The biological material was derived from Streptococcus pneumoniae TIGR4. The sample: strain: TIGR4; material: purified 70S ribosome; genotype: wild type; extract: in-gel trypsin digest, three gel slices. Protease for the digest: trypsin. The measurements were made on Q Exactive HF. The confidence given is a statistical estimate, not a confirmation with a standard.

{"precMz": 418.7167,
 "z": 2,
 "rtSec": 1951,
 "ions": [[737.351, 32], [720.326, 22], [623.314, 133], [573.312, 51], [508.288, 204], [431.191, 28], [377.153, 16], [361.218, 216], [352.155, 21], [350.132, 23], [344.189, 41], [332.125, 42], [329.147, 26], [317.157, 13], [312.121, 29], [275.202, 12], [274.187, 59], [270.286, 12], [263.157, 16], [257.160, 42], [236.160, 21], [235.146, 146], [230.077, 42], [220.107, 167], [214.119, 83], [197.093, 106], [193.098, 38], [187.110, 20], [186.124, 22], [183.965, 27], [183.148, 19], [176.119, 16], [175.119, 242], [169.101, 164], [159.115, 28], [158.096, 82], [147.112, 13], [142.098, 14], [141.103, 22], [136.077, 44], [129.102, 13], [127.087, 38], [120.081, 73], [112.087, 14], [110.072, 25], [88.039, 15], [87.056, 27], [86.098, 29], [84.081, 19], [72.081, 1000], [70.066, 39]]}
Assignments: 72.081 is V immonium; 87.056 is N immonium; 88.039 is D immonium; 112.087 is R-NH3 immonium; 120.081 is F immonium; 175.119 is y_1; 186.124 is a_2; 197.093 is b_2-NH3; 214.119 is b_2; 230.077 is internal-ND; 257.160 is y_2-NH3; 274.187 is y_2; 312.121 is b_3-NH3; 329.147 is b_3; 332.125 is internal-DFS-H2O; 344.189 is y_3-NH3; 350.132 is internal-DFS; 361.218 is y_3; 508.288 is y_4; 623.314 is y_5; 720.326 is y_6-NH3; 737.351 is y_6
Candidates, best first: {"VNDFSVR": "99%"}
Mods: none | Molecular formula: C36H57N11O12 | Monoisotopic mass: 835.4188 Da | Error: +0.0 ppm | Intensity explained: 68% | Species: Streptococcus pneumoniae